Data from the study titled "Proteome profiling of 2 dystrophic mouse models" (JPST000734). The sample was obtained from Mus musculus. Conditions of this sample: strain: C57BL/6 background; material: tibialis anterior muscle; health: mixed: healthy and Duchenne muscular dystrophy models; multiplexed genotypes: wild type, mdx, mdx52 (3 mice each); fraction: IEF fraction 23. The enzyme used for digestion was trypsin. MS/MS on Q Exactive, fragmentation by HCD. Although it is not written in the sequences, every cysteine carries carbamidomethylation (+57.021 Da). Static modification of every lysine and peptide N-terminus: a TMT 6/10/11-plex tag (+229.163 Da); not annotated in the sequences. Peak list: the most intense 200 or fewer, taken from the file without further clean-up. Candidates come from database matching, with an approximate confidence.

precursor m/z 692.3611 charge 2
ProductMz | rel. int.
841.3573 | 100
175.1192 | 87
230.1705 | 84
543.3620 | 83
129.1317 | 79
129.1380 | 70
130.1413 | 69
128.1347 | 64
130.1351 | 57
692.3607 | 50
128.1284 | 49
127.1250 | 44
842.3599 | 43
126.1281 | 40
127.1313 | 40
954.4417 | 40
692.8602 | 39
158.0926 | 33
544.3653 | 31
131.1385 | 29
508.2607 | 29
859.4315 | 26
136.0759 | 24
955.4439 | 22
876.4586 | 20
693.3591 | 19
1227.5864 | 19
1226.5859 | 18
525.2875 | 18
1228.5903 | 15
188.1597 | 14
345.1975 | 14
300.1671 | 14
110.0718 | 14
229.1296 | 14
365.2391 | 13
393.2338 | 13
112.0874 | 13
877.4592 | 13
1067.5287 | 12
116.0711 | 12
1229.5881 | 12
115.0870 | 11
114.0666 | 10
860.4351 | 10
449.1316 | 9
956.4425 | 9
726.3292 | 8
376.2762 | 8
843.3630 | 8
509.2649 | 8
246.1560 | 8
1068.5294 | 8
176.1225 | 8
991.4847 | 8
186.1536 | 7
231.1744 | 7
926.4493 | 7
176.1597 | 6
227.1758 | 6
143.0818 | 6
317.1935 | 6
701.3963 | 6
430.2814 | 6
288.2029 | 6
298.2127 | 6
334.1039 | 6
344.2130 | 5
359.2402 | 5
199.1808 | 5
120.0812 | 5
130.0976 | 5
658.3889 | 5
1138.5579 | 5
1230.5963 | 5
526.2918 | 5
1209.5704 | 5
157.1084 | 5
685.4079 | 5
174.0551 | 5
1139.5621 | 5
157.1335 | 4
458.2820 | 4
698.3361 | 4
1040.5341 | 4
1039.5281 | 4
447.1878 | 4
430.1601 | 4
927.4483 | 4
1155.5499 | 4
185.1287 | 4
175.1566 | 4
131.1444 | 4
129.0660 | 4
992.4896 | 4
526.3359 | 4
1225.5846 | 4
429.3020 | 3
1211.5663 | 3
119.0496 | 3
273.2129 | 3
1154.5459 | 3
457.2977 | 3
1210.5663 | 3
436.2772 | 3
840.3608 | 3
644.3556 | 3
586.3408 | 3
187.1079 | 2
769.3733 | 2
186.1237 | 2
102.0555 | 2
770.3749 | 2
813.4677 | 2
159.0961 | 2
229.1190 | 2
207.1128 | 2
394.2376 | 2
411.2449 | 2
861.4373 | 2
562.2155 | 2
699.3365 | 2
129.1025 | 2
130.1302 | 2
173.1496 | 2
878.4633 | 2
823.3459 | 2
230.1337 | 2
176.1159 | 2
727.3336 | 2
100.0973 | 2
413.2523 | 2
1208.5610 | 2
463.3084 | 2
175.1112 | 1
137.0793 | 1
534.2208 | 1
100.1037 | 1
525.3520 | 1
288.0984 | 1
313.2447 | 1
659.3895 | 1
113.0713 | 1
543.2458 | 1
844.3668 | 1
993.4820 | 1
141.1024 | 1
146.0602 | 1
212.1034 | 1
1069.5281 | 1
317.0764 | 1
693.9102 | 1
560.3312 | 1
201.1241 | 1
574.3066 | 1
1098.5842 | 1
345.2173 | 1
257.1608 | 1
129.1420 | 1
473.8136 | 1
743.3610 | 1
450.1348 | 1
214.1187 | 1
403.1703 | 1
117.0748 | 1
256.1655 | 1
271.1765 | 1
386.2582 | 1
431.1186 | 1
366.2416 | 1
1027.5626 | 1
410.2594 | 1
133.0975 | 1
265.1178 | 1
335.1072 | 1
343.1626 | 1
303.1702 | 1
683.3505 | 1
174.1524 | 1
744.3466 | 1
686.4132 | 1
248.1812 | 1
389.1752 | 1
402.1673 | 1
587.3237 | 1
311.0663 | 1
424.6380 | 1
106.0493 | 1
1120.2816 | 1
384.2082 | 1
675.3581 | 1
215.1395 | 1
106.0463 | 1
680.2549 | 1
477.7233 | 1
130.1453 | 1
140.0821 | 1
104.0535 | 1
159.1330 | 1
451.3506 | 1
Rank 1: YDW(diox)DLLAAR, probability 90%
Chemical formula: C60[13C]4H95N14[15N]O19
Theoretical neutral mass: 1382.7033 Da
Intensity explained: 81%
Cleavages seen: 8 of 8
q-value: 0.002
Protein: 116 kDa U5 small nuclear ribonucleoprotein component (Eftud2, O08810)
Position in protein: 721-729
Organism: Mus musculus
Order not fixed by the main ion series: none
Fragment annotation:
ion	m/z
y1	175.1192
y2	246.1560
y3	317.1935
y4	430.2814
y5	543.3620
y6	658.3889
y7	876.4586
y8	991.4847
b1	393.2338
b2	508.2607
b3	726.3292
b4	841.3573
b5	954.4417
b6	1067.5287
b7	1138.5579
y1-H2O	157.1084
y1-NH3	158.0926
y2-NH3	229.1296
y3-NH3	300.1671
y4-NH3	413.2523
y5-NH3	526.3359
y7-NH3	859.4315
b4-H2O	823.3459
a1	365.2391
a3	698.3361
a5	926.4493
a6	1039.5281
parent-H2O²⁺	683.3505
parent²⁺	692.3607
internal AA-CO	115.0870
internal AA	143.0818
internal LA-CO	157.1335
internal LA	185.1287
internal LL-CO	199.1808
internal DL-CO	201.1241
internal LL	227.1758
internal DL	229.1190
internal LAA	256.1655
internal LLA	298.2127
internal DW(diox)	334.1039
internal W(diox)DL	447.1878
internal DW(diox)D	449.1316
internal DW(diox)DL	562.2155
R-NH3 immonium	112.0874
Y immonium	136.0759
tag ion	230.1705
reporter ion	126.1281
reporter ion	127.1250
reporter ion	127.1313
reporter ion	128.1284
reporter ion	128.1347
reporter ion	129.1317
reporter ion	129.1380
reporter ion	129.1420
reporter ion	130.1302
reporter ion	130.1351
reporter ion	130.1413
reporter ion	130.1453
reporter ion	131.1385
reporter ion	131.1444
Y immonium M+1	137.0793
y1-NH3 M+1	159.0961
y1 M+1	176.1225
y2-NH3 M+1	230.1337
tag ion M+1	231.1744
internal DW(diox) M+1	335.1072
a1 M+1	366.2416
b1 M+1	394.2376
internal DW(diox)D M+1	450.1348
b2 M+1	509.2649
y5 M+1	544.3653
y6 M+1	659.3895
parent²⁺ M+1	692.8602
parent²⁺ M+2	693.3591
a3 M+1	699.3365
b3 M+1	727.3336
b4 M+1	842.3599
b4 M+2	843.3630
b4 M+3	844.3668
y7-NH3 M+1	860.4351
y7-NH3 M+2	861.4373
y7 M+1	877.4592
y7 M+2	878.4633
a5 M+1	927.4483
b5 M+1	955.4439
b5 M+2	956.4425
y8 M+1	992.4896
a6 M+1	1040.5341
b6 M+1	1068.5294
b6 M+2	1069.5281
b7 M+1	1139.5621